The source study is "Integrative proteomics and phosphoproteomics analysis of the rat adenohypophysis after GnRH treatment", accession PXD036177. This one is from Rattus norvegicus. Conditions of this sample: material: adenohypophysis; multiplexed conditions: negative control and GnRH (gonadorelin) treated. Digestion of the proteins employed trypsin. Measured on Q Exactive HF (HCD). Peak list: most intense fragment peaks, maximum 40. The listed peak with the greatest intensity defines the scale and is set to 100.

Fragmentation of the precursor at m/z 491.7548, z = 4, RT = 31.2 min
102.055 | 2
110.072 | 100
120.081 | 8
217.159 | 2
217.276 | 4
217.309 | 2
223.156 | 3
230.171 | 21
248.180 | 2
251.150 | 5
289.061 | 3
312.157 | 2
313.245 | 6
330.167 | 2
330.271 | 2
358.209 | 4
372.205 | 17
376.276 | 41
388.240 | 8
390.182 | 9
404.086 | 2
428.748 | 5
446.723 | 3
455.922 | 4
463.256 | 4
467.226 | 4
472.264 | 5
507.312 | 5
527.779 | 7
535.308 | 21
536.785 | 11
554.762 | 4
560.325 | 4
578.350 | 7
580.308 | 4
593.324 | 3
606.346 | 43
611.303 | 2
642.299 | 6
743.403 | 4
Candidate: (+229.16)-GTFAHLSELHC(+47.98)DK(+229.16) [90%]
PTMs: a TMT 6/10/11-plex tag on the N-terminus, trioxidation on C11 and a TMT 6/10/11-plex tag on K13 | Precursor mass error: +1.3 ppm | Bond coverage: 10 of 12 | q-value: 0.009 | Order taken from the database: G1-T2, C11-D12
Fragment ions:
110.072 imm. H
606.346 b4
376.276 y1
230.171 intact tag
535.308 b3
372.205 b5^2
536.785 b8^2
390.182 y4^2
388.240 b2
120.081 imm. F
578.350 a4
527.779 b8-H2O^2
642.299 y3
251.150 HL internal
472.264 b7^2
428.748 b6^2
507.312 a3
463.256 b7-H2O^2
743.403 b5
467.226 HLSE internal
554.762 y7^2
289.061 HC(+47.98) internal
223.156 HL-CO internal
446.723 y5^2
593.324 b9^2
611.303 y8^2
312.157 LSE-H2O internal
404.086 HC(+47.98)D internal
102.055 imm. E
330.167 LSE internal